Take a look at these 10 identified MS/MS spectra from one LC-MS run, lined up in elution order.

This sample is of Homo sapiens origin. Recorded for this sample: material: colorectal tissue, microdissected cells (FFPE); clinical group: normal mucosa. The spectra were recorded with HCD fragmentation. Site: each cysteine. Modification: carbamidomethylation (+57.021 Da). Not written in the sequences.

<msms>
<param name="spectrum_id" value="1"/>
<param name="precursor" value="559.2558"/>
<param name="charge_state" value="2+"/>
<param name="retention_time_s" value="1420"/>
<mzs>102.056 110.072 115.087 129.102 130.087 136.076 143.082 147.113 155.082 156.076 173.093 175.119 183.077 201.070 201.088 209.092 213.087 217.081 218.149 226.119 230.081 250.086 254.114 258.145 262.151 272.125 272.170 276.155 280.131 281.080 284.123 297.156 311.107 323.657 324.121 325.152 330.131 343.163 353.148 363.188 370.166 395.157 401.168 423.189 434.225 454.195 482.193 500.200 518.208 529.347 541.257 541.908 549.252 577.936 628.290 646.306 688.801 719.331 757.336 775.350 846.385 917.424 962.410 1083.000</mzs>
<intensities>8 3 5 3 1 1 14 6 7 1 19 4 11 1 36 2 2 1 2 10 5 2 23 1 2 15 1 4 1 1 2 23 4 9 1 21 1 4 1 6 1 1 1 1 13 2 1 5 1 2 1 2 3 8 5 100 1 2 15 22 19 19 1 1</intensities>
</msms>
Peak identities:
y1 +K	147.113
y2 +E	276.155
y3 +S	363.188
y4 +A	434.225
y5 +D	549.252
y6 +P	646.306
y6++	323.657
y7 +E	775.350
y8 +A	846.385
y9 +A	917.424
b2 +EA	201.088
b3 +A	272.125
b4 +A	343.163
y1-H2O	129.102
y1-NH3	130.087
y2-H2O	258.145
y6-H2O	628.290
y7-H2O	757.336
b2-H2O	183.077
b3-H2O	254.114
b4-H2O	325.152
b5-H2O	454.195
a1	102.056
a2	173.093
int(AA-CO)	115.087
int(AA)	143.082
int(PD)	213.087
int(SE)	217.081
int(PDA)	284.123
int(PDASE)	500.200
First choice: EAAAEPDASEK
Est. probability: 99%
Competing matches: -
Chemical formula: C45H72N12O21
Matched intensity: 80%
Bonds covered: 9 of 10
Observed mass: 1116.497 Da

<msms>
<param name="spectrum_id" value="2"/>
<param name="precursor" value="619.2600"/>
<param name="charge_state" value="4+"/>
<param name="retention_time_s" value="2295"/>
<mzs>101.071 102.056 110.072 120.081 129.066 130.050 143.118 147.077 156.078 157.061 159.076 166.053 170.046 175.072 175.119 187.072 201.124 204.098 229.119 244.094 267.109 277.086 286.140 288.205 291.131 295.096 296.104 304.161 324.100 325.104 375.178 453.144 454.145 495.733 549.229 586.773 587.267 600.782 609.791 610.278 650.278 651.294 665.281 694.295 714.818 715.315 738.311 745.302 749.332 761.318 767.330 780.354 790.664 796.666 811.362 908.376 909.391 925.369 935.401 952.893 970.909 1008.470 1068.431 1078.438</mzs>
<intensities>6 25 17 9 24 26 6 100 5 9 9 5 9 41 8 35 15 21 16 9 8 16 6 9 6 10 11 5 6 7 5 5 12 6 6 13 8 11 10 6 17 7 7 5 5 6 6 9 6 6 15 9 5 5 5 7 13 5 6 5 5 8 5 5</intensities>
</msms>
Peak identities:
y1 +Q	147.077
y2 +G	204.098
y3 +S	291.131
y9	925.369
y15++	745.302
y20++	970.909
y23+++ +SGQ	738.311
y24+++ +S	767.330
b2 +SS	175.072
y1-H2O	129.066
y1-NH3	130.050
y2-NH3	187.072
b2-H2O	157.061
b3-H2O	244.094
int(HE)	267.109
Q immonium	101.071
E immonium	102.056
H immonium	110.072
F immonium	120.081
First choice: SSSSGQHGSGLGESSGFGHHESSSGQ
Est. probability: 90%
Competing matches: -
Chemical formula: C97H144N34O43
Matched intensity: 51%
Bonds covered: 8 of 25
Observed mass: 2473.011 Da

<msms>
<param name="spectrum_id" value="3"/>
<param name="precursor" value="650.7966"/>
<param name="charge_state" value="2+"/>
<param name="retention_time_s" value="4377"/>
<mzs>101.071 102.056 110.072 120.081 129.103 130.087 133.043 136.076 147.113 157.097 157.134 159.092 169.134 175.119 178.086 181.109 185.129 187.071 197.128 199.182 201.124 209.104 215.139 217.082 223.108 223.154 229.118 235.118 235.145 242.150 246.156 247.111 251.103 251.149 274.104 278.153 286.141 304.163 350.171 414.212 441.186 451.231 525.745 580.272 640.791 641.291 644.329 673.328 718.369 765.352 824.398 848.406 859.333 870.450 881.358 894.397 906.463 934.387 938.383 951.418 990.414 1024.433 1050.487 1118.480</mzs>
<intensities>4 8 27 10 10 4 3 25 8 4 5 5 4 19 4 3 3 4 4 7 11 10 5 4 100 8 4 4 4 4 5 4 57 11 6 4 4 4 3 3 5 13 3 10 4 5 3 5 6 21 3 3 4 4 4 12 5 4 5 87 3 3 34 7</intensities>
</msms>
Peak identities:
y1 +R	175.119
y2 +E	304.163
y3 +F	451.231
y4 +E	580.272
y6 +NA	765.352
y7 +E	894.397
y8 +G	951.418
y9 +V	1050.487
y9++	525.745
b2 +SY	251.103
b3 +V	350.171
y8-NH3	934.387
a2	223.108
int(VG-CO)	129.103
int(VG)	157.097
int(GE)	187.071
int(VGE)	286.141
E immonium	102.056
F immonium	120.081
Y immonium	136.076
First choice: SYVGENAEFER
Est. probability: 99%
Competing matches: -
Chemical formula: C56H81N15O21
Matched intensity: 64%
Bonds covered: 8 of 10
Observed mass: 1299.579 Da

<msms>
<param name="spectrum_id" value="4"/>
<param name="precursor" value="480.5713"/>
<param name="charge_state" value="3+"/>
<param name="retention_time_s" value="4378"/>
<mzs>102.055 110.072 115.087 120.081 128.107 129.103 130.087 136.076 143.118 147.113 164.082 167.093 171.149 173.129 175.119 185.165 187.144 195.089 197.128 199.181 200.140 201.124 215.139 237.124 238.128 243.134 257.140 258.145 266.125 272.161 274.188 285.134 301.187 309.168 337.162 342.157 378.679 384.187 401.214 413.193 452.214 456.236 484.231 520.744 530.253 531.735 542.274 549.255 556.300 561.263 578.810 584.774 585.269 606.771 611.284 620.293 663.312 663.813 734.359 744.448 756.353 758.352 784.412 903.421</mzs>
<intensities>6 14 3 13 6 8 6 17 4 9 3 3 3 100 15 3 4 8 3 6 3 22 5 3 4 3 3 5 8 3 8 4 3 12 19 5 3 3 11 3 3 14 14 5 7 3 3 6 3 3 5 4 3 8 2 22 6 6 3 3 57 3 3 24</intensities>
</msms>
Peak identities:
y1 +R	175.119
y3 +PE	401.214
y4 +E	530.253
y6 +PE	756.353
y6++	378.679
y7 +F	903.421
y7++	452.214
y8++ +H	520.744
y9++ +G	549.255
y10++ +A	584.774
y11++ +A	620.293
b2 +SI	201.124
b3 +A	272.161
y3-NH3	384.187
y11-H2O++	611.284
a2	173.129
int(GH-CO)	167.093
int(GH)	195.089
int(HF-CO)	257.140
int(AGH)	266.125
int(HF)	285.134
int(AAGH)	337.162
int(GHF)	342.157
int(AGHF)	413.193
E immonium	102.055
H immonium	110.072
F immonium	120.081
First choice: SIAAGHFPEEPER
Est. probability: 99%
Competing matches: -
Chemical formula: C63H94N18O21
Matched intensity: 65%
Bonds covered: 9 of 12
Observed mass: 1438.692 Da

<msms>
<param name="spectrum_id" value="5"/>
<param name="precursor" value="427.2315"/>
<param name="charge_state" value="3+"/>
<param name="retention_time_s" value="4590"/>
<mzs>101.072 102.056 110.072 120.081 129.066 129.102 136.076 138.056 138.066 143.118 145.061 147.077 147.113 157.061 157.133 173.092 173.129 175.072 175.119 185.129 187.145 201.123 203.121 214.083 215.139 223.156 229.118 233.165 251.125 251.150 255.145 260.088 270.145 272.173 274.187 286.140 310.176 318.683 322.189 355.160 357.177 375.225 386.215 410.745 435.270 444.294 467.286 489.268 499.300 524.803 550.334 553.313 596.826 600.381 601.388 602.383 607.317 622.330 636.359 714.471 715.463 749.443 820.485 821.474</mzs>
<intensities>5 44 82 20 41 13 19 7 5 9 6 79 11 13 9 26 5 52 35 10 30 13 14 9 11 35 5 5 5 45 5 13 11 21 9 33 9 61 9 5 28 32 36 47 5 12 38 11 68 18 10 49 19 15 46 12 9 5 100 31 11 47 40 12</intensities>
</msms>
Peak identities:
y1 +R	175.119
y2 +P	272.173
y3 +N	386.215
y4 +I	499.300
y5 +H	636.359
y5++	318.683
y6 +L	749.443
y6++	375.225
y7 +A	820.485
y7++	410.745
y8++ +I	467.286
y9++ +D	524.803
y10++ +G	553.313
y11++ +S	596.826
b2 +SS	175.072
y2-NH3	255.145
b2-H2O	157.061
b3-H2O	214.083
a2	147.077
int(SG)	145.061
int(IA-CO)	157.133
int(IA)	185.129
int(DI-CO)	201.123
int(LH-CO)	223.156
int(DI)	229.118
int(LH)	251.150
int(SGD)	260.088
int(GDI)	286.140
int(ALH)	322.189
int(GDIA)	357.177
int(IALH)	435.270
H immonium	110.072
First choice: SSGDIALHINPR
Est. probability: 99%
Competing matches: -
Chemical formula: C54H90N18O18
Matched intensity: 69%
Bonds covered: 11 of 11
Observed mass: 1278.673 Da

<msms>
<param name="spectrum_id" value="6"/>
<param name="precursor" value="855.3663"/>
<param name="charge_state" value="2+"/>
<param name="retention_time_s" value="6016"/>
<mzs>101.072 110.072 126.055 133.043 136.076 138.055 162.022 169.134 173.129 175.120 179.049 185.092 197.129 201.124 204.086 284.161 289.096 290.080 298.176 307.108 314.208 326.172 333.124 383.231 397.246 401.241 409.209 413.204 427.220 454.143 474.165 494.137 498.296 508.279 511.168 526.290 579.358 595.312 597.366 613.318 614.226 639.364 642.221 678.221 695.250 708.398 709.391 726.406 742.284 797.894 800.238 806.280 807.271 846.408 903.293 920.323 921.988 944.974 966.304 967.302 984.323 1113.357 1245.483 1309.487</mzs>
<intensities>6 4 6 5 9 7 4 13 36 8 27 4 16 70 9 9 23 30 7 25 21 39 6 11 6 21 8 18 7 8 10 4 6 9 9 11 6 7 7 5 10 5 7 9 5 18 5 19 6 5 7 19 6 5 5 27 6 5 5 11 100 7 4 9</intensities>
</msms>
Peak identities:
y1 +C	179.049
y2 +Q	307.108
y3 +M[Oxidation]	454.143
y4 +G	511.168
y6 +CE	800.238
y8 +PS	984.323
y9 +E	1113.357
y11 +PV	1309.487
b2 +TV	201.124
b3 +L	314.208
b4 +S	401.241
b5 +P	498.296
b6 +V	597.366
b7 +E	726.406
y2-H2O	289.096
y2-NH3	290.080
y4-NH3	494.137
y8-CH4SO	920.323
y8-NH3	967.302
y11-CH4SO	1245.483
b4-H2O	383.231
b7-H2O	708.398
a2	173.129
int(PV-CO)	169.134
int(SP)	185.092
int(PV)	197.129
int(SPV)	284.161
int(LSP)	298.176
int(PVE)	326.172
int(GM[Oxidation]Q)	333.124
int(VLSP)	397.246
int(SPVE)	413.204
int(EPSC)	474.165
int(PSCEGM[Oxidation])	678.221
Q immonium	101.072
C(cam) immonium	133.043
First choice: TVLSPVEPSCEGM[Oxidation]QC
Est. probability: 99%
Competing matches: -
Chemical formula: C68H112N18O27S3
Matched intensity: 77%
Bonds covered: 11 of 14
Observed mass: 1708.718 Da

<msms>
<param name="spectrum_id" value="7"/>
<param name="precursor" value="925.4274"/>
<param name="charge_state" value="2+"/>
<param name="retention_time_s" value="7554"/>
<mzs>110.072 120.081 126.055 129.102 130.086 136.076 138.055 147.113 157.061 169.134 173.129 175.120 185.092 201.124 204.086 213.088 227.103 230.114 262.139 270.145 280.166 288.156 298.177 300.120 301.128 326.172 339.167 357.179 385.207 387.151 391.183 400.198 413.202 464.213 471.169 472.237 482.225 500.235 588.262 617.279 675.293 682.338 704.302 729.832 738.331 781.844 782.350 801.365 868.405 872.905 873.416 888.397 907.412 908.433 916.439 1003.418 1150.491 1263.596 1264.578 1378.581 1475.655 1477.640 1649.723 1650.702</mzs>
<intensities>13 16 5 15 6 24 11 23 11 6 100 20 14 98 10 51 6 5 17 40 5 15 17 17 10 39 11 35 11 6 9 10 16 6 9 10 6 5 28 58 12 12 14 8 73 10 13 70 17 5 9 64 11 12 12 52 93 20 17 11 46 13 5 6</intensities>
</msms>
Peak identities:
y1 +K	147.113
y2 +D	262.139
y3 +E	391.183
y5 +PE	617.279
y6 +S	704.302
y7 +P	801.365
y8 +S	888.397
y9 +D	1003.418
y10 +F	1150.491
y13 +PDI	1475.655
y13++	738.331
y14++ +S	781.844
y15 +S	1649.723
b2 +SL	201.124
b3 +S	288.156
b5 +SP	472.237
y1-H2O	129.102
y1-NH3	130.086
y16-H2O++	872.905
b3-H2O	270.145
b4-H2O	357.179
b7-H2O	682.338
a2	173.129
int(SP)	185.092
int(PD)	213.088
int(PE)	227.103
int(SPD)	300.120
int(PDI)	326.172
int(LSSP)	385.207
int(SSPD)	387.151
int(SPDI)	413.202
int(PEED)	471.169
F immonium	120.081
y14++ iso1	782.350
First choice: SLSSPDIFDSPSPEEDK
Est. probability: 99%
Competing matches: -
Chemical formula: C79H120N18O33
Matched intensity: 75%
Bonds covered: 13 of 16
Observed mass: 1848.840 Da

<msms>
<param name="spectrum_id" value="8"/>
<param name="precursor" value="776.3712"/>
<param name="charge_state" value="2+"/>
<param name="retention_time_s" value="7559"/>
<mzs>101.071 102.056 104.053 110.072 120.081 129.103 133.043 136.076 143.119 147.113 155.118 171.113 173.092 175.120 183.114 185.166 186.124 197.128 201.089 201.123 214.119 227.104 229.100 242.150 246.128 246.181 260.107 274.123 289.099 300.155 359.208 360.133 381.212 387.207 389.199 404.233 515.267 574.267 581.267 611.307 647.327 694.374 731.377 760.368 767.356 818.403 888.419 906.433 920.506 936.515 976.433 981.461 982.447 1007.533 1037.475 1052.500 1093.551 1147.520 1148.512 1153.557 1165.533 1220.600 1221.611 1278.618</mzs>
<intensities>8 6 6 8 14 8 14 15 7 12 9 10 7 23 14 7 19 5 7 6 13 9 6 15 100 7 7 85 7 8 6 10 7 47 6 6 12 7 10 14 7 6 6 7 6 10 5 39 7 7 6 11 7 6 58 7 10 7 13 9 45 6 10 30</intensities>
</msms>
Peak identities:
y1 +R	175.120
y4 +NYE	581.267
y6++ +PV	389.199
y7 +E	906.433
y8 +M	1037.475
y9 +Q	1165.533
y10 +L	1278.618
b2 +CL	274.123
b3 +L	387.207
b4 +Q	515.267
y6-NH3	760.368
y7-H2O	888.419
y9-H2O	1147.520
y9-NH3	1148.512
y9-H2O++	574.267
a1	133.043
a2	246.128
int(VN-CO)	186.124
int(PV)	197.128
int(VN)	214.119
int(EP)	227.104
int(LQ)	242.150
int(QM)	260.107
Q immonium	101.071
E immonium	102.056
M immonium	104.053
Y immonium	136.076
First choice: CLLQMEPVNYER
Est. probability: 99%
Competing matches: -
Chemical formula: C66H106N18O21S2
Matched intensity: 67%
Bonds covered: 7 of 11
Observed mass: 1550.728 Da

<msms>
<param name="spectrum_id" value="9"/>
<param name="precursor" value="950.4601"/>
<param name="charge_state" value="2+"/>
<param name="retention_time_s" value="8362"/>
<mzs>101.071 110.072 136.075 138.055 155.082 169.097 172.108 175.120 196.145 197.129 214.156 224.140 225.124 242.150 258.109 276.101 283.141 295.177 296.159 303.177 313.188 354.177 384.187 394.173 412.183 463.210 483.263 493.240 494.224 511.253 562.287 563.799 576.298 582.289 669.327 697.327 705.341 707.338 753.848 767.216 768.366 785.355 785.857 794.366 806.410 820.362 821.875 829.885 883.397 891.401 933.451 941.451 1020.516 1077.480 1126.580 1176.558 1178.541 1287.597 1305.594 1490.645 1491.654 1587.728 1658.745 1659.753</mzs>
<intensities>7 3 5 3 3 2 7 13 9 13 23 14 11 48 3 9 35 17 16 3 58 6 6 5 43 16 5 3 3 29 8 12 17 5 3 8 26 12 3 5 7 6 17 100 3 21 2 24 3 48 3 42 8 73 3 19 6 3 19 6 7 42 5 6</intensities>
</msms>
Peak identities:
y1 +R	175.120
y2 +Q	303.177
y3 +C	463.210
y4 +L	576.298
y5 +E	705.341
y6 +D	820.362
y7 +A	891.401
y8 +W	1077.480
y9 +V	1176.558
y10 +E	1305.594
y13 +PGQ	1587.728
y13++	794.366
y14 +A	1658.745
y14++	829.885
b2 +QL	242.150
b3 +A	313.188
y10-H2O	1287.597
y13-H2O++	785.355
y13-NH3++	785.857
b2-H2O	224.140
b2-NH3	225.124
b3-H2O	295.177
b3-NH3	296.159
b7-NH3	707.338
b8-NH3	806.410
b11-NH3	1178.541
a1	101.071
a2	214.156
p-H2O++	941.451
int(PG)	155.082
int(AP)	169.097
int(QE)	258.109
int(PGQ)	283.141
int(APGQ)	354.177
int(PGQE)	412.183
int(PGQEV)	511.253
int(PGQEVW)	697.327
y14 iso1	1659.753
First choice: QLAPGQEVWADELCQR
Est. probability: 99%
Competing matches: -
Chemical formula: C81H126N24O27S
Matched intensity: 85%
Bonds covered: 12 of 15
Observed mass: 1898.906 Da

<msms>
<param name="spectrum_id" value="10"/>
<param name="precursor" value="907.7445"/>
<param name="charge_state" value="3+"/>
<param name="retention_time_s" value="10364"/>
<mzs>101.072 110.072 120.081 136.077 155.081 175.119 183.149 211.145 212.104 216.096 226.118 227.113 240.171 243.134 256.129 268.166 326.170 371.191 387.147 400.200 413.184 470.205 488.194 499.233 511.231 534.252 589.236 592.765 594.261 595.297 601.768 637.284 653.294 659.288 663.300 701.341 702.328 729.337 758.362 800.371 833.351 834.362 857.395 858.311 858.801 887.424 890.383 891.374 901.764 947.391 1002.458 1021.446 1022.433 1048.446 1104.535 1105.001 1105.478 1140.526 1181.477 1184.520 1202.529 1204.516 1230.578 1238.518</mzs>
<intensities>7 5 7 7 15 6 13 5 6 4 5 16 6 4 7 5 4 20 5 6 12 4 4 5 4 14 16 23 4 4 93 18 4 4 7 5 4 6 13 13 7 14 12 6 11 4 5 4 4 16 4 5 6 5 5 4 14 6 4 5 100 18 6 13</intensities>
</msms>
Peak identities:
y2 +HA	227.113
y3 +C	387.147
y4 +T	488.194
y5 +T	589.236
y7 +PF	833.351
y8 +G	890.383
y9 +G	947.391
y10 +T	1048.446
y11 +G	1105.478
y12 +P	1202.529
y12++	601.768
y13++ +A	637.284
b2 +LE	243.134
b3 +Q	371.191
b4 +Y	534.252
b5 +E	663.300
b9	1021.446
b10 +C	1181.477
b11 +G	1238.518
y12-H2O	1184.520
y12-H2O++	592.765
int(GP)	155.081
int(PL-CO)	183.149
int(PL)	211.145
int(GPG)	212.104
int(GTG)	216.096
int(APG)	226.118
int(PGT)	256.129
int(GPL)	268.166
Q immonium	101.072
H immonium	110.072
F immonium	120.081
Y immonium	136.077
First choice: LEQYEGPGFCGPLAPGTGGPFTTCHA
Est. probability: 99%
Competing matches: -
Chemical formula: C120H173N31O38S2
Matched intensity: 70%
Bonds covered: 18 of 25
Observed mass: 2720.212 Da